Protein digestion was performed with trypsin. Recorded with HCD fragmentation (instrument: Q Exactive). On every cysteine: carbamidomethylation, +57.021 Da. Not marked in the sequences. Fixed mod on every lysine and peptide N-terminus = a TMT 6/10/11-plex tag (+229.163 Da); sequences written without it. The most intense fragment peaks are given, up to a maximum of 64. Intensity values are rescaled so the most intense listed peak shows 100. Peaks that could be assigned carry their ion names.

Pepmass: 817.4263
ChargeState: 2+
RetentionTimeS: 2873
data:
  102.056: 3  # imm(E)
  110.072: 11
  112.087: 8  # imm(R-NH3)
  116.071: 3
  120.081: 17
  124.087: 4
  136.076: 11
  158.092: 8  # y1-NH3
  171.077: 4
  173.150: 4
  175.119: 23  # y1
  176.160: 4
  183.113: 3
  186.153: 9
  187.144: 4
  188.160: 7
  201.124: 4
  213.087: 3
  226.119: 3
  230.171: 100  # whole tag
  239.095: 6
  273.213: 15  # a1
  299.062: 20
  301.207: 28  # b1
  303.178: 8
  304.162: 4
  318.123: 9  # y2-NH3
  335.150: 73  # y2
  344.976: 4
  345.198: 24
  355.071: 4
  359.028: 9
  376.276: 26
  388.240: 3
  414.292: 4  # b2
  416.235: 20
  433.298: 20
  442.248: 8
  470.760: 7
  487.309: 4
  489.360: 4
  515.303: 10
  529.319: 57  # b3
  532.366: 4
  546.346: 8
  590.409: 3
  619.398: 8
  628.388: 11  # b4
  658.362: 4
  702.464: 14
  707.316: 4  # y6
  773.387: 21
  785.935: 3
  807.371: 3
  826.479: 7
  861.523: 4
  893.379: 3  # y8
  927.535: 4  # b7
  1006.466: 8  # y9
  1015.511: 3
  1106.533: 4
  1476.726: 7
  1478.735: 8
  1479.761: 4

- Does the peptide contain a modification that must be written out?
  Yes. Present: deamidation on N3.

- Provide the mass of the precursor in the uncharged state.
  The neutral mass is 1632.838 Da, from (m/z − 1.00728) × 2.

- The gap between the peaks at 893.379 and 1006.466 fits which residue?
  The gap comes to 113.087. The residue that fits is leucine or isoleucine (L/I), residue mass 113.084.

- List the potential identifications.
  AIN(+0.98)VLGEASVDCR
Est. probability: 99%

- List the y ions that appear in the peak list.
  y1, y2, y6, y8 and y9.

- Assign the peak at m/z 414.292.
  The peak at m/z 414.292 is b2: the first 2 residues (AI), charge 1+.

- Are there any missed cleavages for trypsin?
  None.